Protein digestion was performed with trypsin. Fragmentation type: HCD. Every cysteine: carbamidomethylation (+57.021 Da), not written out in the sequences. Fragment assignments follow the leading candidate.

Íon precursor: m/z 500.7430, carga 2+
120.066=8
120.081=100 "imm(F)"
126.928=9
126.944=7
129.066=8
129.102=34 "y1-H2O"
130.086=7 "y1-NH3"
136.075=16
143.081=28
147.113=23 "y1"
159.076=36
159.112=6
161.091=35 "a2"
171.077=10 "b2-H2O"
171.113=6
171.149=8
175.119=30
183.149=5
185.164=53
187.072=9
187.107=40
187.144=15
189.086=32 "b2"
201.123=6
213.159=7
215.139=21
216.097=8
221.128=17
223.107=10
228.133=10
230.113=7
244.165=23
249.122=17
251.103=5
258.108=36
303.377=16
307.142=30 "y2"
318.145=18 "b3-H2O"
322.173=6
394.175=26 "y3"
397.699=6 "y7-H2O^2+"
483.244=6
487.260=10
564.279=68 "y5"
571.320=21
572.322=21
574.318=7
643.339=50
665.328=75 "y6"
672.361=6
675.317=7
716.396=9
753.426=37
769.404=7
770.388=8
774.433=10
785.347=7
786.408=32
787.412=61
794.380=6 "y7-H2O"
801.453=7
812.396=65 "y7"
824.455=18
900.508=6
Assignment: STFTGLSCK
Confidence in the match: 0.99
Modified residues: only the fixed ones
Molecular formula: C42H69N11O15S
Precursor mass error: +1.9 ppm
Backbone bonds with an ion: 6 of 8
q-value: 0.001
Measured neutral mass: 999.471 Da
Residues the ladder does not order: S1-T2, G5-L6